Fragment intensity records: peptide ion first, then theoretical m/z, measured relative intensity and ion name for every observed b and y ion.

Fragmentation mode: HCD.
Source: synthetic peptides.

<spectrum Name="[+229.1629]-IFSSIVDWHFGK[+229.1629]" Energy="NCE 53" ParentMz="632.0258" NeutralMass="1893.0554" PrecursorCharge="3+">
<m_z>343.25 359.22 376.28 433.30 490.32 577.35 580.37 664.39 717.42 777.47 876.54 991.57</m_z>
<intensity>100 4 34 97 48 61 75 74 6 17 4 12</intensity>
<label>"b1" "y4^2+" "y1" "y2" "b2" "b3" "y3" "b4" "y4" "b5" "b6" "b7"</label>
</spectrum>

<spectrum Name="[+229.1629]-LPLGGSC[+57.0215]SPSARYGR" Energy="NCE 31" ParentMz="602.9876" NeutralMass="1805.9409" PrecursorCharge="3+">
<m_z>175.12 232.14 311.67 343.25 395.20 403.72 447.23 527.25 553.39 610.41 627.79 667.43 684.33 706.88 732.85 754.47 806.43 816.92 893.46 914.50 1001.53</m_z>
<intensity>6 1 1 42 10 3 2 1 4 2 6 4 3 2 100 6 4 6 1 2 4</intensity>
<label>"y1" "y2" "y5^2+" "b1" "y3" "y7^2+" "y8^2+" "y9^2+" "b3" "b4" "y12^2+" "b5" "y13^2+" "b12^2+" "y14^2+" "b6" "y7" "b14^2+" "y8" "b7" "b8"</label>
</spectrum>

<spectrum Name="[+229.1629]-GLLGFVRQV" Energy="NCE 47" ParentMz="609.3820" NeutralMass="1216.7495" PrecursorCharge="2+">
<m_z>118.09 246.14 287.19 400.28 402.25 486.81 501.31 513.36 550.84 570.38 648.38 705.40 717.45 816.52 818.49 931.57</m_z>
<intensity>4 4 44 53 9 9 4 31 1 100 2 8 42 9 6 2</intensity>
<label>"y1" "y2" "b1" "b2" "y3" "b7^2+" "y4" "b3" "b8^2+" "b4" "y5" "y6" "b5" "b6" "y7" "y8"</label>
</spectrum>

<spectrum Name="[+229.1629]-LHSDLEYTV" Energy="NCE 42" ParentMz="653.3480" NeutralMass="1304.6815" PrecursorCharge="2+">
<m_z>110.07 118.09 219.13 341.69 343.25 398.23 462.75 480.31 567.35 682.37 795.46 924.50</m_z>
<intensity>4 3 12 100 15 12 8 13 4 47 10 11</intensity>
<label>"immonium H" "y1" "y2" "b4^2+" "b1" "b5^2+" "b6^2+" "b2" "b3" "b4" "b5" "b6"</label>
</spectrum>

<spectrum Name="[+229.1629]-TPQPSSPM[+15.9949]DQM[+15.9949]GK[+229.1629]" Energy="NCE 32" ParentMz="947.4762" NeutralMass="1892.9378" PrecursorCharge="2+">
<m_z>331.22 433.30 556.33 669.82 708.39 740.41 782.37 827.45 1067.51 1186.56 1338.62 1563.73</m_z>
<intensity>100 14 57 29 21 7 36 21 14 14 21 14</intensity>
<label>"b1" "y2" "b3" "y10^2+" "y4" "b5" "y12^2+" "b6" "y7" "b9" "y10" "y12"</label>
</spectrum>

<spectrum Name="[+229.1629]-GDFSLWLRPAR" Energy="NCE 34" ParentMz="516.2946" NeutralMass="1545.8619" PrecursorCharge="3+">
<m_z>172.11 175.12 250.16 306.70 343.21 399.74 402.22 456.28 499.31 499.80 549.29 573.33 602.84 612.39 630.85 636.32 651.36 686.88 749.40 798.47 935.48 1048.57</m_z>
<intensity>3 48 3 7 50 9 50 12 5 4 25 100 25 6 9 73 3 38 79 3 15 3</intensity>
<label>"y3^2+" "y1" "y4^2+" "y5^2+" "y3" "y6^2+" "b2" "y7^2+" "y4" "y8^2+" "b3" "y9^2+" "b8^2+" "y5" "y10^2+" "b4" "b9^2+" "b10^2+" "b5" "y6" "b6" "b7"</label>
</spectrum>

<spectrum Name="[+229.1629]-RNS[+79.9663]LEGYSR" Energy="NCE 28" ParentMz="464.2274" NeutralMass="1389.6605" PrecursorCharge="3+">
<m_z>175.12 193.64 250.66 262.15 334.16 455.22 482.24 483.73 565.27 608.78 611.28 724.36 891.36</m_z>
<intensity>25 13 29 11 44 48 100 12 10 7 61 45 3</intensity>
<label>"y1" "b1^2+" "b2^2+" "y2" "b3^2+" "b5^2+" "y4" "b6^2+" "b7^2+" "b8^2+" "y5" "y6" "y7"</label>
</spectrum>

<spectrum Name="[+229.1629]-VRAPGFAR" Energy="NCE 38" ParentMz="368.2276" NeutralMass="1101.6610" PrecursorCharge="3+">
<m_z>175.12 243.17 246.16 274.15 329.24 355.73 387.72 393.22 429.26 450.25 547.30 618.34</m_z>
<intensity>68 58 13 26 44 29 6 16 13 100 83 31</intensity>
<label>"y1" "b2^2+" "y2" "y5^2+" "b1" "b5^2+" "y7^2+" "y3" "b6^2+" "y4" "y5" "y6"</label>
</spectrum>

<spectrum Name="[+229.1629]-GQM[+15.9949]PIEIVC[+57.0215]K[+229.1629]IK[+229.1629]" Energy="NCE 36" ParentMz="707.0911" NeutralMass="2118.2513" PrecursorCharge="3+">
<m_z>287.19 376.28 415.25 423.81 489.36 503.83 553.36 562.29 609.90 674.43 730.97 779.49 815.96 846.62 872.50 901.47 1006.65 1014.55 1105.72 1113.62 1218.80 1347.84 1460.93 1557.98</m_z>
<intensity>26 89 70 14 44 49 32 41 43 25 7 100 6 20 11 18 67 8 42 5 20 17 4 11</intensity>
<label>"b1" "y1" "b2" "y3^2+" "y2" "y4^2+" "y5^2+" "b3" "y6^2+" "y7^2+" "y8^2+" "y9^2+" "b10^2+" "y3" "b11^2+" "b6" "y4" "b7" "y5" "b8" "y6" "y7" "y8" "y9"</label>
</spectrum>

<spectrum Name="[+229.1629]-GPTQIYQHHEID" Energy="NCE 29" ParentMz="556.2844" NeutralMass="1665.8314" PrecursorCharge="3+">
<m_z>134.04 247.13 287.19 471.21 485.29 513.23 527.75 577.81 613.35 646.34 650.29 710.86 726.43 778.35 889.50 941.41 1017.56 1054.50 1154.62</m_z>
<intensity>7 12 7 15 28 15 6 13 100 31 21 98 42 13 7 34 6 9 4</intensity>
<label>"y1" "y2" "b1" "y7^2+" "b3" "y4" "y8^2+" "b8^2+" "b4" "b9^2+" "y5" "b10^2+" "b5" "y6" "b6" "y7" "b7" "y8" "b8"</label>
</spectrum>

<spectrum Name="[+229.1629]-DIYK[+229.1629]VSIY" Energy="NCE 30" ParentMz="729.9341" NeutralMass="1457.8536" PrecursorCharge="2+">
<m_z>295.17 345.20 458.28 489.80 539.34 582.86 621.34 639.40 838.52 978.60 1001.59 1077.67 1114.67</m_z>
<intensity>2 25 12 27 52 89 6 100 7 2 11 3 10</intensity>
<label>"y2" "b1" "b2" "b4^2+" "b5^2+" "b6^2+" "b3" "b7^2+" "y5" "b4" "y6" "b5" "y7"</label>
</spectrum>

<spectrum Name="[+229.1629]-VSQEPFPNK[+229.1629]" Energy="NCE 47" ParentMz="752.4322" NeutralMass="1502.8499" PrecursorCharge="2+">
<m_z>329.24 376.28 416.27 490.32 544.33 587.37 673.37 734.44 770.42 831.49 917.49</m_z>
<intensity>100 59 62 19 39 68 23 7 5 6 1</intensity>
<label>"b1" "y1" "b2" "y2" "b3" "y3" "b4" "y4" "b5" "y5" "b6"</label>
</spectrum>

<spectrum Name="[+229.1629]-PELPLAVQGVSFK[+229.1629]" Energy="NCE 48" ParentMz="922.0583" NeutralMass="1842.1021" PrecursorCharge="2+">
<m_z>327.22 376.28 456.27 523.34 569.35 610.38 666.40 709.44 766.47 779.49 850.52 894.52 949.59</m_z>
<intensity>3 20 100 8 24 8 7 2 4 8 5 1 1</intensity>
<label>"b1" "y1" "b2" "y2" "b3" "y3" "b4" "y4" "y5" "b5" "b6" "y6" "b7"</label>
</spectrum>